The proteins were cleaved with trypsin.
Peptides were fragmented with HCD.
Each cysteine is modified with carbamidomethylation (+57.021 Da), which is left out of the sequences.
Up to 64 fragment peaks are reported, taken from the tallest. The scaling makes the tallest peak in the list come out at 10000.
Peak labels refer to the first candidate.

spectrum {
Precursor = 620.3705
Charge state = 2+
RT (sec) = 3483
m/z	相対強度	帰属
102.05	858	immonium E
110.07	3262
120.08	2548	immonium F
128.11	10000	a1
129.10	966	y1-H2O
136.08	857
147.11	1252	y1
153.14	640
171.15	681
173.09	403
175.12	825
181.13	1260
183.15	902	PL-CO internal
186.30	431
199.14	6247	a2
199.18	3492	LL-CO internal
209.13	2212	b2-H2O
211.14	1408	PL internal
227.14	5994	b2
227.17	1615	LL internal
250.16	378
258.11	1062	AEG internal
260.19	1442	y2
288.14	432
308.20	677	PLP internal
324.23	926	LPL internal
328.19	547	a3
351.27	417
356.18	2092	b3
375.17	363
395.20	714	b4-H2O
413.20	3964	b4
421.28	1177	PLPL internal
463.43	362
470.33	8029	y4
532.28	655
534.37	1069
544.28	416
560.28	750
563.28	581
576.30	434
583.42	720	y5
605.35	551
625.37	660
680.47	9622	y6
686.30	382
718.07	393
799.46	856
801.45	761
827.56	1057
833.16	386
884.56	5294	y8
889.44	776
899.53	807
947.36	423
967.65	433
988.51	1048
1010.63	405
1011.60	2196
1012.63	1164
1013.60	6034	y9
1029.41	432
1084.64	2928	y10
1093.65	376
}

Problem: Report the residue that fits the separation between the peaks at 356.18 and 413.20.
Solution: Between the peaks lies a gap of 57.02, matching glycine (G), for which the residue mass is 57.02.

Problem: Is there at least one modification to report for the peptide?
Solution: Yes. The peptide carries the following: acetylation on the N-terminus.

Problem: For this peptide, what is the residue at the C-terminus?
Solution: Lysine, i.e. K.

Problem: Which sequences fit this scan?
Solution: (ac)-LAEGFPLPLLK, near certain

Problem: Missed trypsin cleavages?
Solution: No, none.